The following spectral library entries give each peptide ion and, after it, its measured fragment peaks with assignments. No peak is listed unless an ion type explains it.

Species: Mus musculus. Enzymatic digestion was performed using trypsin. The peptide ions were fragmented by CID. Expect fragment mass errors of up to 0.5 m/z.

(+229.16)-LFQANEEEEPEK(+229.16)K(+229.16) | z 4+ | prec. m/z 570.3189
480.29,100 <y4^2>
609.29,34 <y6^2>
660.30,28 <b9^2>
531.10,23 <b7^2>
544.88,21 <y5^2>
673.88,18 <y7^2>
595.81,17 <b8^2>
466.78,17 <b6^2>
651.61,9 <b9-18^2 or b9-17^2>
522.59,9 <b7-18^2 or b7-17^2>
689.15,7 <b4>
618.17,6 <b3>
738.43,6 <y8^2>
376.17,6 <y1>
932.25,5 <b6>
803.29,5 <b5>
1061.52,4 <b7>
690.13,3 <b4 M+1>
795.31,2 <y9^2>
ID confidence: 99%

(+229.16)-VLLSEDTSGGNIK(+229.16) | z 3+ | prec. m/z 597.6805
708.60,100 <b12^2>
376.29,60 <y1>
586.00,31 <b10-18^2>
591.91,18 <p-18^3>
557.41,16 <b9-18^2>
652.10,14 <b11^2>
489.37,14 <y2>
528.97,13 <b8-18^2>
377.29,9 <y1 M+1>
537.84,6 <b8^2>
555.38,5 <b3>
660.32,4 <y4>
603.34,4 <y3>
490.42,3 <y2 M+1>
ID confidence: 99%

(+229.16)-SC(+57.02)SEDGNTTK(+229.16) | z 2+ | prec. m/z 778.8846
749.27,100 <y5>
770.07,89 <p-18^2>
808.24,86 <b5>
864.39,14 <y6>
693.21,14 <b4>
1080.41,13 <b8 or y8>
477.33,13 <y2>
376.36,12 <y1>
809.23,11 <b5 M+1>
750.39,10 <y5 M+1>
1181.41,9 <b9>
979.51,8 <b7>
578.27,7 <y3>
1240.54,6 <y9>
993.40,5 <y7>
317.10,4 <b1>
564.05,3 <b3>
ID confidence: 99%

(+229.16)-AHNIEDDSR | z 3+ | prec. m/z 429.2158
512.83,100 <b7^2>
262.23,52 <y2>
621.18,45 <y5>
423.54,42 <p-18^3>
276.80,39 <b3^2>
333.32,34 <b4^2>
397.89,20 <b5^2>
438.26,13 <b2>
492.18,11 <y4>
377.11,10 <y3>
455.34,8 <b6^2>
622.27,6 <y5 M+1>
734.23,6 <y6>
552.23,5 <b3>
219.76,2 <b2^2>
665.24,2 <b4>
ID confidence: 99%